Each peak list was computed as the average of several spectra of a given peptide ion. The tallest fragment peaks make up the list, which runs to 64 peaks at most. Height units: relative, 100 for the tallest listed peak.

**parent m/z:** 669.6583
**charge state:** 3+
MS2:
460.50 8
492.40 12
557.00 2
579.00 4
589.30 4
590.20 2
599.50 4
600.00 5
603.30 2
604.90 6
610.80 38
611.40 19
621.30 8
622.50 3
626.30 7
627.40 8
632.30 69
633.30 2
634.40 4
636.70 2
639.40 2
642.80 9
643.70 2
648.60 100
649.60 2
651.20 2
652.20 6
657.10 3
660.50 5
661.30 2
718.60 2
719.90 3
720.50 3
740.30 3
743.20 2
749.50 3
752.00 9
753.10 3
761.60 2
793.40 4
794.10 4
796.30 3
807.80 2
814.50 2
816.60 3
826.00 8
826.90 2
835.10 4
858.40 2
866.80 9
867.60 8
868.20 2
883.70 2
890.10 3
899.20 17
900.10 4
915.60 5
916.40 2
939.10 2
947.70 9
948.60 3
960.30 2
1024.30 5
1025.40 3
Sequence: IPFM[Oxidation]GSFLDSM[Oxidation]KPTFEK
Confidence: probable, 90%
Molecular formula: C92H139N19O27S2
From protein: C-22 sterol desaturase ERG5 (erg5, O13820)
Position in protein: 61-77
Stretches of unproven order: F3-M4, G5-F7, L8-D9, S10-M11, P13-F15, E16-K17
Annotated peaks: 621.30 y5, 749.50 y6, 492.40 y8++, 752.00 y13++, 899.20 y15++, 947.70 y16++, 632.30 y16+++, 796.30 b7, 866.80 b15++

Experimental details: The sample was prepared from Schizosaccharomyces pombe. Spectra were acquired by CID fragmentation. MS2 resolution: low (0.5 m/z tolerance).